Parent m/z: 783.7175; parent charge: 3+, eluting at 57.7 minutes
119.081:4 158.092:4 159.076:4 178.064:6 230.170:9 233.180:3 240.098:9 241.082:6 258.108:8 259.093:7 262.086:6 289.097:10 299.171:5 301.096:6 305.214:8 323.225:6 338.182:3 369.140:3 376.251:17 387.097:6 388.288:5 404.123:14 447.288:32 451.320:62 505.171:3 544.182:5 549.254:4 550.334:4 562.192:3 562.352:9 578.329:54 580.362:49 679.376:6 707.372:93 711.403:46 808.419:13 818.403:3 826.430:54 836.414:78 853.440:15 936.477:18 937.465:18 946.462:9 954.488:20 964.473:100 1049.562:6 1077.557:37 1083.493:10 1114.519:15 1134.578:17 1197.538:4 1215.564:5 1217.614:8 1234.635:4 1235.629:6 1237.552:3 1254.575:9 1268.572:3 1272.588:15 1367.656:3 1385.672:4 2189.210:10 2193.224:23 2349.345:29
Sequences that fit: {"[+304.2071]-AAMEEQLGTC[+57.0215]QDMEK[+304.2071]": "99%"}
Molecular formula: C84[13C]14H163N21[15N]4O34S3 | Theoretical neutral mass: 2348.1307 Da | Precursor error: -0.0 ppm | Species: Rattus norvegicus
Explained peaks: b6 964.473; b4 707.372; b5 836.414; y1 451.320; y4 826.430; b3 578.329; y2 580.362; y3 711.403; b7 1077.557; b2 447.288; y5 954.488; y5-NH3 937.465; y5-H2O 936.477; b8 1134.578; b1 376.251; y6 1114.519; y8 1272.588; internal C[+57.0215]QD 404.123; y4-H2O 808.419; internal C[+57.0215]Q 289.097; y8-H2O 1254.575; y2-H2O 562.352; internal EQ-H2O 240.098; b6-H2O 946.462; b9-H2O 1217.614; whole tag 305.214; internal EQ 258.108; internal EE 259.093; a7 1049.562; a4 679.376; b9 1235.629; internal TC[+57.0215] 262.086; internal EE-H2O 241.082; internal QLG 299.171; y7 1215.564; a3 550.334; internal GT 159.076; y6-NH3++ 549.254; y9 1385.672; y9-H2O 1367.656; internal TC[+57.0215]QD 505.171; b5-H2O 818.403

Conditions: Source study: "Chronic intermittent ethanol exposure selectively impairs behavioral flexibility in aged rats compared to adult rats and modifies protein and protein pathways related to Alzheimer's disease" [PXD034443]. Sample: Rattus norvegicus. Sample conditions: material: hippocampus; time: young adult (8 weeks old at start); tmt mix: ethanol gavage and water gavage rats; fraction: 14. Proteins were digested with trypsin. The measurements were made on Q Exactive HF.